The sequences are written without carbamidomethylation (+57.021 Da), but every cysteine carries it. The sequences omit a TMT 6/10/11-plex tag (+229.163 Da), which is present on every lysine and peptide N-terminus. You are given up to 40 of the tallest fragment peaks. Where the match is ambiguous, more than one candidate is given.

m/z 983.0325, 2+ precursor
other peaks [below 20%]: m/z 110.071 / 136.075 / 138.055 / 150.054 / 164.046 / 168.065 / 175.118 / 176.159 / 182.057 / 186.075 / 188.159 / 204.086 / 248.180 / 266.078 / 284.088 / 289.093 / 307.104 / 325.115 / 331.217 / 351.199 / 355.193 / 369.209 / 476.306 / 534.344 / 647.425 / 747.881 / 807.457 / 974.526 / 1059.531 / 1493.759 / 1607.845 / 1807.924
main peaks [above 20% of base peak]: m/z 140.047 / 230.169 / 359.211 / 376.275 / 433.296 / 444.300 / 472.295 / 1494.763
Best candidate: EIPTGTCAVCITGK, 99%
Chemical formula: C78[13C]8H147N19[15N]2O26S2; Calculated mass: 1964.0477 Da; Precursor error: +1.4 ppm; Share of listed intensity explained: 52%; Backbone bonds with an ion: 8 of 13; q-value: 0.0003; Protein match: Adenosine kinase (NEMVEDRAFT_v1g163941, A7RXR7); Observed mass: 1964.050 Da; Order not shown by the fragments: P3-A8
Ion assignments:
mz,ion
230.169,tag ion
331.217,a1
359.211,b1
369.209,internal IPTG
376.275,y1
433.296,y2
444.300,a2
472.295,b2
534.344,y3
647.425,y4
807.457,y5
1059.531,b8
1493.759,y12

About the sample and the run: The analysed material came from Nematostella vectensis. Digestion enzyme: trypsin. Source instrument: Q Exactive.